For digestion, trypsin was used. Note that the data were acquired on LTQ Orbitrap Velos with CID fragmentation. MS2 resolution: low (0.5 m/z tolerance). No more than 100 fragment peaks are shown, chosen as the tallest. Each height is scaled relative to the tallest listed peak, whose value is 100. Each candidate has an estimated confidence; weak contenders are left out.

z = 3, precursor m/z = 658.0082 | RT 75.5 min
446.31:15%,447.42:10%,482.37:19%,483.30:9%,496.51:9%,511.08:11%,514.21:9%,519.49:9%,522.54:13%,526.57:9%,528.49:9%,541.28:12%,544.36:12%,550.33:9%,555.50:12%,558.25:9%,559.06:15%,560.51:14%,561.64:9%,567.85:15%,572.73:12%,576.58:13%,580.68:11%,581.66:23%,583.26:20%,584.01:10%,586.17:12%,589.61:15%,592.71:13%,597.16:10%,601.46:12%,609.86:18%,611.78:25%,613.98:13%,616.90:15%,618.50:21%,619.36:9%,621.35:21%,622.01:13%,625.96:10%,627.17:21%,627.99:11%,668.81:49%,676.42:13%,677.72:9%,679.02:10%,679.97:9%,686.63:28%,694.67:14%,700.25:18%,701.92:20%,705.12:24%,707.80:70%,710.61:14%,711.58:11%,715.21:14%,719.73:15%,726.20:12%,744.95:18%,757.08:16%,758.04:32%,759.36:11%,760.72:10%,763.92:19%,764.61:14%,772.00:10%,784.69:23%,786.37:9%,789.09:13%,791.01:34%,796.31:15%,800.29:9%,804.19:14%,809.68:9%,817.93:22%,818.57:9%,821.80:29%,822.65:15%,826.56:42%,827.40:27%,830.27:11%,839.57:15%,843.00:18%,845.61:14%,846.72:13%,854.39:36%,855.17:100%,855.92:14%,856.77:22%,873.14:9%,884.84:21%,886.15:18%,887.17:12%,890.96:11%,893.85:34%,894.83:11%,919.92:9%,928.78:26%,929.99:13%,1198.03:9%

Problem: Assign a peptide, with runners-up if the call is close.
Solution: LM[Oxidation]AKIDSESAAEAILEHK (high)

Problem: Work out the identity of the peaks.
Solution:
  839.57 y7
  757.08 y14++
  496.51 b9++